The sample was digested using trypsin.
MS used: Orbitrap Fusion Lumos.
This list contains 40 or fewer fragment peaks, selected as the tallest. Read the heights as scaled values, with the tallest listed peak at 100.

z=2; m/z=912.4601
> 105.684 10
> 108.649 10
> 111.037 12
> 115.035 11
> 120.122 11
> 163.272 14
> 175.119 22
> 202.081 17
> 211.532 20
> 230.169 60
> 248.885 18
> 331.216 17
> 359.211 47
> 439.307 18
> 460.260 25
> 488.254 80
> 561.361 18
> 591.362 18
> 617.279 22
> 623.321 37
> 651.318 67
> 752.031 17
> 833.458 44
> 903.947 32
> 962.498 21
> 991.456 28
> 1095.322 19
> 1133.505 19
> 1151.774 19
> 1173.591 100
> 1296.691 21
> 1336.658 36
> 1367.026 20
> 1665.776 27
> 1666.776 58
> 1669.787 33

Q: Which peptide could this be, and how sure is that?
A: [TMT6plex]-EEYPNENQVVFAR - 0.99

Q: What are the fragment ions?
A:
175.119	y1
230.169	whole tag
331.216	a1
359.211	b1
460.260	a2
488.254	b2
591.362	y5
623.321	a3
651.318	b3
833.458	y7
903.947	p-NH3++
962.498	y8
991.456	b6
1173.591	y10
1336.658	y11

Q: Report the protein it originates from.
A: Endoplasmic reticulum protein 44 (ERP44, A0ABI7X669), residues 156 to 168.

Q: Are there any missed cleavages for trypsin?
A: Zero missed sites.

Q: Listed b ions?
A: b1, b2, b3 and b6.